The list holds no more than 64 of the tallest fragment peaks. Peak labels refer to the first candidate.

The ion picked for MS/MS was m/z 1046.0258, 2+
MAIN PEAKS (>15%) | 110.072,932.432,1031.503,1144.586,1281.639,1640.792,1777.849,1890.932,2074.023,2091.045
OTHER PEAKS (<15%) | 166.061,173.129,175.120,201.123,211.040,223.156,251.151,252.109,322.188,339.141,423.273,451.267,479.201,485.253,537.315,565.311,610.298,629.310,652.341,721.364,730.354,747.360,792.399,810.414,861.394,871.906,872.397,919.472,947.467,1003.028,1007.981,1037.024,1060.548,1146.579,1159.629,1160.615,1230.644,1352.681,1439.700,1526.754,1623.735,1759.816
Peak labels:
imm. H: 110.072
a2: 173.129
y1: 175.120
b2: 201.123
int. IH-CO: 223.156
int. IH: 251.151
int. HN: 252.109
y2: 322.188
int. HNS: 339.141
a4: 423.273
b4: 451.267
y3: 485.253
a5: 537.315
b5: 565.311
y5: 629.310
b6: 652.341
b7-H2O: 721.364
y6: 730.354
b8-H2O: 792.399
b8: 810.414
y7: 861.394
a9: 919.472
y8: 932.432
b9: 947.467
y9: 1031.503
prec-H2O++: 1037.024
b10: 1060.548
y10: 1144.586
b11: 1159.629
y11: 1281.639
y12: 1352.681
y13: 1439.700
y14: 1526.754
y15: 1640.792
y16-H2O: 1759.816
y16: 1777.849
y17: 1890.932
prec: 2091.045
Sequence: SIIHNSSAHIVAMTGSYFR (confidence 0.99)
Molecular formula: C92H143N27O27S
Bonds covered: 16 of 18
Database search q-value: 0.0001
Measured neutral mass: 2090.037 Da

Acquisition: The sample originates from Bacillus subtilis subsp. subtilis str. 168. Experimental condition: strain: 168. Proteins were digested with trypsin. The instrument was Q Exactive.